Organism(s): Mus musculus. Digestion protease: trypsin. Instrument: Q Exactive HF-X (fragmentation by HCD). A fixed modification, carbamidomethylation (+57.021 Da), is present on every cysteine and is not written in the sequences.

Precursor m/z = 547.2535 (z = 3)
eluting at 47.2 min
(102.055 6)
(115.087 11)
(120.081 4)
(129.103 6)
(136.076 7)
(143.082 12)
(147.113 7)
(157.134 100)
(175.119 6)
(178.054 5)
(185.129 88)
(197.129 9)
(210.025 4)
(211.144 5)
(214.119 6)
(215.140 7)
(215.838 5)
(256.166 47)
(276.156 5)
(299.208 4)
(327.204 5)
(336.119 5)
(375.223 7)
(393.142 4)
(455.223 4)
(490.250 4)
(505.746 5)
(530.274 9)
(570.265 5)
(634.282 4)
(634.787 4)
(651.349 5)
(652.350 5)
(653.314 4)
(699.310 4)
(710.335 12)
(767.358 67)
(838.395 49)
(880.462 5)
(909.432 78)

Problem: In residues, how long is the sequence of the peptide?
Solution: Length: 13 residues.

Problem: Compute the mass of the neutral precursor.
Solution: Neutral mass: 1638.739 Da; formula: (m/z − 1.00728) × 3.

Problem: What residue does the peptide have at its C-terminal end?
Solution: K = lysine.

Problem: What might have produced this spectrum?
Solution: ELEEETNAFNCRK
Chance of being right: 0.98
Close rivals: none found

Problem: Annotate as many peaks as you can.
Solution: 102.055: a1, 120.081: imm. F, 129.103: y1-H2O, 147.113: y1, 215.140: a2, 455.223: y7++, 505.746: y8++, 570.265: y9++, 634.787: y10++, 699.310: y11++, 909.432: y7
Likely interfering peptide: ALAAGGYDVEK [z=2] - 185.129: b2, 256.166: b3, 276.156: y2, 327.204: b4, 375.223: y3, 490.250: y4, 653.314: y5, 710.335: y6, 767.358: y7, 838.395: y8